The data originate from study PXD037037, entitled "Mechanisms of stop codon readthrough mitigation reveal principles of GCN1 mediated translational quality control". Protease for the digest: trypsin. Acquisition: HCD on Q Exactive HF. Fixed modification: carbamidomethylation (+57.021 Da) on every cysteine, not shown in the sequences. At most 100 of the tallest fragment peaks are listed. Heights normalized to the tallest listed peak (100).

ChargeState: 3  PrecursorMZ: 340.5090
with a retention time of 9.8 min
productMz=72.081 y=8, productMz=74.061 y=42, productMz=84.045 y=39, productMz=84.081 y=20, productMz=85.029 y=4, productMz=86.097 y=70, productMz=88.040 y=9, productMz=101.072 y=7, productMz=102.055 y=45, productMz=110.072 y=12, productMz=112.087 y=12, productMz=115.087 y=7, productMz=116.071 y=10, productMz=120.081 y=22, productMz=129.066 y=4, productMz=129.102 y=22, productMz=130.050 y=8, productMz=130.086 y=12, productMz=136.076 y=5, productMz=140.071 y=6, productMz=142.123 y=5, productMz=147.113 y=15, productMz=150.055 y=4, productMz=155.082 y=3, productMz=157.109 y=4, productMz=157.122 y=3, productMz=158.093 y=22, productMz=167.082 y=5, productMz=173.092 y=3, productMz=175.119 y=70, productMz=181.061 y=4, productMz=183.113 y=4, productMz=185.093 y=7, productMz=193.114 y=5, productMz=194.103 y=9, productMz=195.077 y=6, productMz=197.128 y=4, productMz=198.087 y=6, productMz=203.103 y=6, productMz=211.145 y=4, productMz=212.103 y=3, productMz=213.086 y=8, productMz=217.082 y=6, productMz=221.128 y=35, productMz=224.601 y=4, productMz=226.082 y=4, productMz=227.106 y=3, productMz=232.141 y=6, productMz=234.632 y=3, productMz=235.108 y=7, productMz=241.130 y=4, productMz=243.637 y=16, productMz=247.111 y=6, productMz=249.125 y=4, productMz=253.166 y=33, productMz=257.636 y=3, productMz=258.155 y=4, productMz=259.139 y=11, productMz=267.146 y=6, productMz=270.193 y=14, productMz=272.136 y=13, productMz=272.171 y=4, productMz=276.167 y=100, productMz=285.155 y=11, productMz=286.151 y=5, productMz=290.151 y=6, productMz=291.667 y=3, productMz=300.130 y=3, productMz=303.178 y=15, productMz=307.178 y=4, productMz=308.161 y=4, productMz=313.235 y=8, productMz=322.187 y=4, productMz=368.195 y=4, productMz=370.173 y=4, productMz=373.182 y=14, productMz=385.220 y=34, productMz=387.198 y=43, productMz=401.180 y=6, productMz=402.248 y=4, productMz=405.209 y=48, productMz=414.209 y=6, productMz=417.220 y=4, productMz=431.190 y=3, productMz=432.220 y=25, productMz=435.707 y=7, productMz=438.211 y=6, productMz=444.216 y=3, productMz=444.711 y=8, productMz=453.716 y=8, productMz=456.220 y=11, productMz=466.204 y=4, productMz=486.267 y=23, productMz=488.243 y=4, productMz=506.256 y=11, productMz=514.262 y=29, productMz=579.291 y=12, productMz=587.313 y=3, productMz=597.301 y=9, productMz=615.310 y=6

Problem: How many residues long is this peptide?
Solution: A total of 8 residues.

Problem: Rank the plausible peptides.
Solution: LRDETETR [0.99]

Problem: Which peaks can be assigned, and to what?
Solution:
74.061 T immonium
84.045 E-H2O immonium
86.097 L/I immonium
88.040 D immonium
102.055 E immonium
112.087 R-NH3 immonium
157.109 y(1)-H2O
158.093 y(1)-NH3
175.119 y(1)
193.114 b(3)++
194.103 y(3)-H2O++
253.166 b(2)-NH3
257.636 b(4)++
258.155 y(2)-H2O
259.139 y(2)-NH3
270.193 b(2)
272.136 internal RD
276.167 y(2)
308.161 b(5)++
368.195 b(3)-NH3
385.220 b(3)
387.198 y(3)-H2O
401.180 internal RDE
405.209 y(3)
444.711 y(7)-H2O++
453.716 y(7)++
486.267 a(4)
488.243 y(4)-H2O
506.256 y(4)
514.262 b(4)
587.313 a(5)
597.301 b(5)-H2O
615.310 b(5)

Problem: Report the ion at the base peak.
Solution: m/z 276.167 is assigned as y(2), that is, the last 2 residues (TR), charge 1+.

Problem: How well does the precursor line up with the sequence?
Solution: +0.8 ppm, based on a calculated m/z of 340.5087.

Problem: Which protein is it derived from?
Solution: K Homology domain-containing protein (vgln-1, Q17832, Caenorhabditis elegans), residues 590 to 597.

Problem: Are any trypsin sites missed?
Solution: Total missed: 1 (after R2).